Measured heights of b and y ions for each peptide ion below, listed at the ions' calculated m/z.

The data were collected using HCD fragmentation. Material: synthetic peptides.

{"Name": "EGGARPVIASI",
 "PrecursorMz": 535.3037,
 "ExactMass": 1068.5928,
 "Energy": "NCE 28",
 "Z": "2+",
 "data": [[132.102, 38, "y1"], [187.071, 1, "b2"], [219.134, 100, "y2"], [290.171, 15, "y3"], [334.180, 1, "b7++"], [390.722, 9, "b8++"], [403.255, 3, "y4"], [426.240, 20, "b9++"], [469.756, 12, "b10++"], [471.231, 6, "b5"], [568.284, 2, "b6"], [599.376, 2, "y6"], [667.352, 17, "b7"], [755.477, 2, "y7"], [780.436, 52, "b8"], [851.473, 78, "b9"], [883.536, 3, "y9"], [938.505, 30, "b10"], [940.557, 1, "y10"]]}

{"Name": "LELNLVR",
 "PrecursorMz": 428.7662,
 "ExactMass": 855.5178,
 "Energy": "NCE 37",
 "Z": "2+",
 "data": [[175.119, 80, "y1"], [243.134, 40, "b2"], [274.187, 13, "y2"], [387.271, 17, "y3"], [501.314, 40, "y4"], [614.398, 100, "y5"], [743.441, 59, "y6"]]}

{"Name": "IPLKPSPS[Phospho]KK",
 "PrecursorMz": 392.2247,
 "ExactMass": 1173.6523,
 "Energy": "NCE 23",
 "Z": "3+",
 "data": [[147.113, 2, "y1"], [211.144, 6, "b2"], [275.208, 1, "y2"], [426.223, 2, "y7++"], [531.291, 100, "y9++"], [723.344, 9, "y6"], [851.439, 1, "y7"]]}

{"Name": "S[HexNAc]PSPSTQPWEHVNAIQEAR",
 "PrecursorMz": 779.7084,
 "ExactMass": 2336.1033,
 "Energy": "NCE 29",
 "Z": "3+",
 "data": [[175.119, 5, "y1"], [246.156, 18, "y2"], [375.199, 5, "y3"], [503.257, 11, "y4"], [519.278, 5, "y9++"], [616.341, 6, "y5"], [687.378, 6, "y6"], [725.365, 28, "y12++"], [789.395, 4, "y13++"], [801.421, 23, "y7"], [839.918, 6, "y14++"], [883.434, 9, "y15++"], [900.490, 11, "y8"], [931.961, 100, "y16++"], [975.477, 62, "y17++"], [1024.003, 6, "y18++"], [1037.549, 18, "y9"], [1166.591, 4, "y10"], [1352.671, 1, "y11"], [1449.723, 32, "y12"], [1577.782, 2, "y13"]]}

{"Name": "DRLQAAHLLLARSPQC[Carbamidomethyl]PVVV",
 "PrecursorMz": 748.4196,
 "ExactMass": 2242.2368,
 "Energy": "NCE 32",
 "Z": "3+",
 "data": [[118.086, 4, "y1"], [217.155, 37, "y2"], [272.135, 2, "b2"], [396.709, 100, "b7++"], [413.276, 10, "y4"], [453.251, 72, "b8++"], [509.793, 42, "b9++"], [566.335, 18, "b10++"], [573.307, 3, "y5"], [584.315, 3, "b5"], [601.854, 4, "b11++"], [613.340, 12, "y11++"], [655.352, 29, "b6"], [679.904, 20, "b12++"], [723.420, 11, "b13++"], [771.947, 1, "b14++"], [792.411, 16, "b7"], [798.418, 2, "y7"], [835.976, 49, "b15++"], [905.495, 2, "b8"], [915.991, 53, "b16++"], [964.518, 3, "b17++"], [1014.052, 38, "b18++"], [1018.579, 1, "b9"], [1041.551, 2, "y9"], [1063.586, 4, "b19++"], [1112.588, 5, "y10"], [1225.672, 4, "y11"], [1338.756, 2, "y12"]]}

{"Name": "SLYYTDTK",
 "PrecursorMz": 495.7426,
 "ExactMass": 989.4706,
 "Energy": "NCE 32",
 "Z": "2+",
 "data": [[147.113, 33, "y1"], [201.123, 100, "b2"], [248.160, 84, "y2"], [363.187, 14, "y3"], [364.187, 12, "b3"], [464.235, 37, "y4"], [627.298, 47, "y5"], [628.298, 14, "b5"], [790.362, 80, "y6"]]}

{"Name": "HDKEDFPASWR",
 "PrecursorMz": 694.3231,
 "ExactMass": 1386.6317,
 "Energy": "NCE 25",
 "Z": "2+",
 "data": [[175.119, 10, "y1"], [253.093, 100, "b2"], [361.198, 3, "y2"], [381.188, 18, "b3"], [382.198, 2, "y6++"], [448.230, 4, "y3"], [510.231, 10, "b4"], [519.267, 2, "y4"], [568.280, 19, "y9++"], [607.267, 2, "b10++"], [616.320, 39, "y5"], [625.258, 45, "b5"], [625.794, 42, "y10++"], [763.389, 62, "y6"], [772.326, 22, "b6"], [878.416, 25, "y7"], [940.416, 2, "b8"], [1007.458, 37, "y8"], [1027.448, 2, "b9"], [1135.553, 75, "y9"], [1213.527, 5, "b10"], [1250.580, 25, "y10"]]}

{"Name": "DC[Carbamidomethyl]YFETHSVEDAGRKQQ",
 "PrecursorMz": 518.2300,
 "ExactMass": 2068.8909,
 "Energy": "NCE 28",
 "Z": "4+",
 "data": [[147.076, 21, "y1"], [276.065, 27, "b2"], [344.198, 26, "y6++"], [401.712, 4, "y7++"], [418.878, 4, "y11+++"], [439.128, 3, "b3"], [452.560, 12, "y12+++"], [466.233, 4, "y8++"], [495.574, 12, "y13+++"], [515.767, 3, "y9++"], [544.597, 66, "y14+++"], [559.283, 15, "y10++"], [598.952, 100, "y15+++"], [616.353, 3, "y5"], [627.813, 13, "y11++"], [678.337, 14, "y12++"], [687.390, 3, "y6"], [742.858, 23, "y13++"], [802.417, 2, "y7"], [816.392, 9, "y14++"]]}

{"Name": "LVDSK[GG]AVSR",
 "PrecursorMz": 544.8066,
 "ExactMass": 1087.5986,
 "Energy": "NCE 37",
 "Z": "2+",
 "data": [[175.119, 9, "y1"], [213.160, 9, "b2"], [262.151, 10, "y2"], [328.187, 4, "b3"], [337.701, 2, "y5++"], [361.219, 7, "y3"], [381.217, 3, "y6++"], [432.257, 22, "y4"], [438.730, 2, "y7++"], [488.265, 2, "y8++"], [674.394, 8, "y5"], [761.426, 31, "y6"], [876.453, 100, "y7"], [975.522, 14, "y8"]]}

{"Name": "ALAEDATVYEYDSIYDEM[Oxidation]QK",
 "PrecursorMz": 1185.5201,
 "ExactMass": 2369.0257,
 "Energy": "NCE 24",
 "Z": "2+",
 "data": [[185.128, 10, "b2"], [256.166, 7, "b3"], [275.171, 5, "y2"], [385.208, 6, "b4"], [422.207, 11, "y3"], [500.235, 15, "b5"], [551.249, 16, "y4"], [571.272, 12, "b6"], [666.276, 24, "y5"], [672.320, 20, "b7"], [771.388, 31, "b8"], [829.340, 48, "y6"], [934.452, 9, "b9"], [942.424, 11, "y7"], [1029.456, 28, "y8"], [1063.494, 8, "b10"], [1144.483, 30, "y9"], [1307.546, 37, "y10"], [1341.584, 9, "b12"], [1436.589, 43, "y11"], [1599.652, 100, "y12"], [1698.720, 23, "y13"], [1799.768, 21, "y14"], [1870.805, 5, "y15"], [1985.832, 5, "y16"]]}

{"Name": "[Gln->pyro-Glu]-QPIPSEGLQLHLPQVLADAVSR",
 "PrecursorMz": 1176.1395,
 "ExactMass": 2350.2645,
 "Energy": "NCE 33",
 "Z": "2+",
 "data": [[175.119, 6, "y1"], [209.092, 1, "b2"], [262.151, 6, "y2"], [361.219, 2, "y3"], [419.229, 3, "b4"], [432.257, 36, "y4"], [506.261, 6, "b5"], [547.283, 6, "y5"], [618.321, 11, "y6"], [635.304, 4, "b6"], [653.367, 2, "y12++"], [692.325, 12, "b7"], [697.377, 1, "b13++"], [731.405, 11, "y7"], [773.939, 2, "y14++"], [805.409, 7, "b8"], [830.473, 6, "y8"], [858.991, 6, "y16++"], [923.513, 2, "y17++"], [933.468, 2, "b9"], [958.532, 2, "y9"], [1015.555, 19, "y19++"], [1046.552, 8, "b10"], [1055.584, 100, "y10"], [1168.668, 30, "y11"], [1183.611, 25, "b11"], [1296.695, 19, "b12"], [1305.727, 27, "y12"], [1418.811, 10, "y13"], [1521.806, 1, "b14"], [1546.870, 5, "y14"], [1620.874, 1, "b15"], [1716.976, 3, "y16"], [1920.023, 1, "b18"]]}

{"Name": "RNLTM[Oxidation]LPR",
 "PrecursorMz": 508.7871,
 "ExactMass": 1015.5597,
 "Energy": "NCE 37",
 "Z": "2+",
 "data": [[175.119, 100, "y1"], [271.151, 17, "b2"], [272.172, 54, "y2"], [316.663, 5, "b5++"], [384.235, 17, "b3"], [385.256, 24, "y3"], [485.283, 24, "b4"], [532.291, 5, "y4"], [632.318, 41, "b5"], [633.339, 20, "y5"], [745.403, 29, "b6"], [746.423, 20, "y6"], [842.455, 5, "b7"], [860.466, 24, "y7"]]}

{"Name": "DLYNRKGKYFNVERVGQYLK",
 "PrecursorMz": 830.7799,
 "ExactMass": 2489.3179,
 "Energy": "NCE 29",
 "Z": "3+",
 "data": [[147.113, 100, "y1"], [229.118, 10, "b2"], [260.197, 42, "y2"], [423.260, 18, "y3"], [432.259, 12, "y7++"], [488.272, 20, "b8++"], [569.804, 15, "b9++"], [603.336, 5, "y10++"], [608.340, 9, "y5"], [643.338, 32, "b10++"], [662.326, 6, "b5"], [676.870, 12, "y11++"], [700.359, 23, "b11++"], [707.409, 7, "y6"], [749.894, 26, "b12++"], [758.401, 12, "y12++"], [790.421, 15, "b6"], [850.960, 8, "y14++"], [863.510, 8, "y7"], [892.466, 18, "b14++"], [915.007, 10, "y15++"], [970.510, 11, "b16++"], [975.537, 11, "b8"], [992.552, 22, "y8"], [1034.540, 67, "b17++"], [1050.079, 8, "y17++"], [1091.621, 12, "y9"], [1116.071, 83, "b18++"], [1131.611, 11, "y18++"], [1172.614, 76, "b19++"], [1205.664, 17, "y10"], [1352.732, 7, "y11"]]}